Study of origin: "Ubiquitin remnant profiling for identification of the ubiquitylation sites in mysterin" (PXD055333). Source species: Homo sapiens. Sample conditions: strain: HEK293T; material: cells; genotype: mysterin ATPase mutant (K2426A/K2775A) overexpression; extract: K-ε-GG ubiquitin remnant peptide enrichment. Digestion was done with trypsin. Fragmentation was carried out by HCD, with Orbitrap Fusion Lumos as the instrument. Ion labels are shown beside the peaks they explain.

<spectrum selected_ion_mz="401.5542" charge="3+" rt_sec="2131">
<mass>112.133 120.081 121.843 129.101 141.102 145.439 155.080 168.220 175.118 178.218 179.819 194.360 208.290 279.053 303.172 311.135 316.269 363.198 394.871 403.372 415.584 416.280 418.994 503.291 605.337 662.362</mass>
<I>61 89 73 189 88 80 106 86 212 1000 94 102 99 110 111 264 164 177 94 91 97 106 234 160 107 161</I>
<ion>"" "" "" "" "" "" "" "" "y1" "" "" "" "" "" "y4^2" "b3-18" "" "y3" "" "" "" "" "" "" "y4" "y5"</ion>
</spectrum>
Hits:
#1 EAQVLGK(gg)TSR, probability 0.90
Chemical formula: C49H87N17O18 | Monoisotopic mass: 1201.6415 Da | Error: -0.6 ppm | Intensity explained: 25% | Cleavages seen: 4 of 9 | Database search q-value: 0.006 | Protein: Rhotekin (RTKN, Q9BST9) | Location: 94-103 | Protein's organism: Homo sapiens | Measured neutral mass: 1201.641 Da | Order not shown by the fragments: E1-L5, T8-S9